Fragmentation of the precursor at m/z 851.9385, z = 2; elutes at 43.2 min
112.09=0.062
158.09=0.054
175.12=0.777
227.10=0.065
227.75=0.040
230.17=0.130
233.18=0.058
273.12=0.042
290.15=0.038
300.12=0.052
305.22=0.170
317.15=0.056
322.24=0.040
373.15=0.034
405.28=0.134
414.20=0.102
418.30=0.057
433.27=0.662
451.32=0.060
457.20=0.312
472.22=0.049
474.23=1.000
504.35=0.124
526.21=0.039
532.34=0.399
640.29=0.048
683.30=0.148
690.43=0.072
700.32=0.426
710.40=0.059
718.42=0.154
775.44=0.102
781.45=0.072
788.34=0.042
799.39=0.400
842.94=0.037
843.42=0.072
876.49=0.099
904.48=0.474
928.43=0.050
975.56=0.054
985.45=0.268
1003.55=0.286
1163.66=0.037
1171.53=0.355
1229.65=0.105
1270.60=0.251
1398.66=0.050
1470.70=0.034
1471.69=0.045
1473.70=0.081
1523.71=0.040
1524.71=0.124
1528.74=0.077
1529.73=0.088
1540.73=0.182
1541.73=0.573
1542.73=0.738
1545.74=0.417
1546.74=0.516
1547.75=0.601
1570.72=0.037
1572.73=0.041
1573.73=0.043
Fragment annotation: 175.12 [y1 +R]; 290.15 [y2 +D]; 474.23 [y4 +PS]; 700.32 [y6 +PE]; 799.39 [y7 +V]; 928.43 [y8 +E]; 985.45 [y9 +G]; 1171.53 [y10 +W]; 1270.60 [y11 +V]; 433.27 [b1 +[TMTpro]-Q]; 532.34 [b2 +V]; 718.42 [b3 +W]; 775.44 [b4 +G]; 904.48 [b5 +E]; 1003.55 [b6 +V]; 1229.65 [b8 +PE]; 158.09 [y1-NH3]; 273.12 [y2-NH3]; 457.20 [y4-NH3]; 683.30 [y6-NH3]; 405.28 [a1]; 504.35 [a2]; 690.43 [a3]; 876.49 [a5]; 975.56 [a6]; 842.94 [p-H2O++]; 843.42 [p-NH3++]; 227.10 [internal PE]; 300.12 [internal PSD]; 373.15 [internal WGE]; 472.22 [internal VWGE]; 526.21 [internal PEPSD]; 112.09 [R-NH3 immonium]; 305.22 [tag ion]
Ranking:
1. [TMTpro]-QVWGEVPEPSDR: 99%
Chemical formula: C69[13C]7H116N18[15N]2O24
Error: -1.3 ppm
Explained intensity: 62%
Cleavages seen: 9 of 11
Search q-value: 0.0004
From protein: Ubiquinol-cytochrome c reductase complex assembly factor 4 (UQCC4, Q4G0I0)
Location: 107-118
Protein's organism: Homo sapiens

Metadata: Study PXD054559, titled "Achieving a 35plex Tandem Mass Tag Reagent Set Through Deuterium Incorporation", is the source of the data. This sample is of Homo sapiens origin. The sample: material: cells. The peptides come from proteins digested with trypsin. MS2 fragmentation method: HCD.